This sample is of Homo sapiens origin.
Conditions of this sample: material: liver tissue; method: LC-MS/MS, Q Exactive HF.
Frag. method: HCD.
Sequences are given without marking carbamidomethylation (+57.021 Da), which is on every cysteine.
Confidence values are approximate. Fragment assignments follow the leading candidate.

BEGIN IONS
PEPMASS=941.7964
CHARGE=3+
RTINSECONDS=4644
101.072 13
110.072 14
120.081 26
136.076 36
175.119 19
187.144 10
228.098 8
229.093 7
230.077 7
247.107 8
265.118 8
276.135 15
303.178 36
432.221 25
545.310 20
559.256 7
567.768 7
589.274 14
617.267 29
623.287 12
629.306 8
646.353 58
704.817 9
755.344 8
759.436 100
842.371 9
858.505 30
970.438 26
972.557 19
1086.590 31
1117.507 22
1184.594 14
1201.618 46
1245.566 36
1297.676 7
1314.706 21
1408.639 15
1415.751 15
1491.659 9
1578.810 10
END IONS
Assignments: 759.436 -> y6; 646.353 -> y5; 1201.618 -> y10; 1245.566 -> b11; 303.178 -> y2; 136.076 -> immonium Y; 1086.590 -> y9; 858.505 -> y7; 617.267 -> b6; 970.438 -> b9; 120.081 -> immonium F; 432.221 -> y3; 1117.507 -> b10; 1314.706 -> y11; 545.310 -> y4; 175.119 -> y1; 972.557 -> y8; 1415.751 -> y12; 276.135 -> QF internal; 1408.639 -> b12; 110.072 -> immonium H; 589.274 -> a6; 1184.594 -> y10-NH3; 101.072 -> immonium Q; 623.287 -> b11 2+; 1578.810 -> y13; 704.817 -> b12 2+; 1491.659 -> b13-H2O; 755.344 -> b13 2+; 265.118 -> YT internal; 228.098 -> b3-H2O; 629.306 -> PQQFQ internal; 247.107 -> YT-H2O internal; 230.077 -> DN internal; 229.093 -> NN internal; 559.256 -> b10 2+; 1297.676 -> y11-NH3
Top hit: SSASFHPQQFQYTLDNNVLTLEQR
Reliability: very high
PTMs: none | Molecular formula: C124H187N35O41 | Mass error: +1.8 ppm | Share of listed intensity explained: 97% | Source protein: Phytanoyl-CoA dioxygenase, peroxisomal (PHYH, O14832) | Position in protein: 35-58 | Taxon: Homo sapiens | Observed mass: 2822.367 Da